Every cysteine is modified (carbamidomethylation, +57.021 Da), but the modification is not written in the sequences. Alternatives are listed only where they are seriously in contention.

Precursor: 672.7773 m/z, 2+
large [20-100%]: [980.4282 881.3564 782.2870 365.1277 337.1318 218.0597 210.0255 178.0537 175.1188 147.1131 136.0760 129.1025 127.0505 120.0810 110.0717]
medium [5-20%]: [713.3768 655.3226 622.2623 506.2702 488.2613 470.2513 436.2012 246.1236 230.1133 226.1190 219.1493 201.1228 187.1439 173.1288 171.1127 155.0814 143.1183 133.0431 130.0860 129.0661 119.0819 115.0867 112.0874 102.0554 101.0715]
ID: CGFVVCAECSR - firm, 99%
PTMs: only the fixed ones
Calculated mass: 1343.5421 Da
Error: -1.5 ppm
Backbone bonds with an ion: 6 of 10
Protein's organism: Homo sapiens
Observed mass: 1343.540 Da
Fragment ions: imm(E) (102.0554), imm(R-NH3) (112.0874), imm(F) (120.0810), a1 (133.0431), y1 (175.1188), b2 (218.0597), a3 (337.1318), b3 (365.1277), y5 (622.2623), y6 (782.2870), y7 (881.3564), y8 (980.4282)

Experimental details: The biological material was derived from Homo sapiens. Sample details: material: colon tissue; method: LC-MS/MS, Q Exactive HF. Proteins were subjected to digestion with trypsin. Which fragmentation method? HCD.